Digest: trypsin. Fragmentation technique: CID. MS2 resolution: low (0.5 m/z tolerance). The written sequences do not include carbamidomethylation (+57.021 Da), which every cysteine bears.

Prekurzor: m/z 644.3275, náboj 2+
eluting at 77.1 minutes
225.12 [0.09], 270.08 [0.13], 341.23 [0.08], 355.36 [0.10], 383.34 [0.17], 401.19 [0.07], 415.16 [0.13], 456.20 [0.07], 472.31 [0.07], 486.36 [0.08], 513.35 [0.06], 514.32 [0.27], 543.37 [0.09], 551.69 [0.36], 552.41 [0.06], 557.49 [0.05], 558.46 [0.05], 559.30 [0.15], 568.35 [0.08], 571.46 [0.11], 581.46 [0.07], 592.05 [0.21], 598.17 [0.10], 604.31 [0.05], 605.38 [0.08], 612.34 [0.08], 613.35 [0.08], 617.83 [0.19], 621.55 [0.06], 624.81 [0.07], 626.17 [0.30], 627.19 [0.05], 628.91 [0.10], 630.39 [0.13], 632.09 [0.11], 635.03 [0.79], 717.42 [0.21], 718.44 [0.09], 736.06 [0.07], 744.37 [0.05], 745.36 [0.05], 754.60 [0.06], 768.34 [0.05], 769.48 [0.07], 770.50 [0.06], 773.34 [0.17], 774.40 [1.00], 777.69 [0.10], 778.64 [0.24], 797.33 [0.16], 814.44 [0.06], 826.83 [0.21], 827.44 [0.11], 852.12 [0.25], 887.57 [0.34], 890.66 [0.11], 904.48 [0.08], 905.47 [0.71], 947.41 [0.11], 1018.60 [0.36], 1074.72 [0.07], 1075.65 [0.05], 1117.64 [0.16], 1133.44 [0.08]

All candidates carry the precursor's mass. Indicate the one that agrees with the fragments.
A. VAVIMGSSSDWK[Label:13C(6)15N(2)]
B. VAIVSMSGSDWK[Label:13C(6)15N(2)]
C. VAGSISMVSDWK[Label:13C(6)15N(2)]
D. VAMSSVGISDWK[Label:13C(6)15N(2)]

VAVIMGSSSDWK[Label:13C(6)15N(2)], option A.

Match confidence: 99%
Labelled peaks: 341.23 y2, 355.36 a4, 383.34 b4, 456.20 y3, 486.36 a5, 514.32 b5, 543.37 y4, 559.30 y10^2, 571.46 b6, 612.34 y5-H2O, 630.39 y5, 635.03 parent-H2O^2, 717.42 y6, 718.44 y6+i, 745.36 b8, 774.40 y7, 814.44 b9-H2O, 905.47 y8, 947.41 b10, 1018.60 y9, 1117.64 y10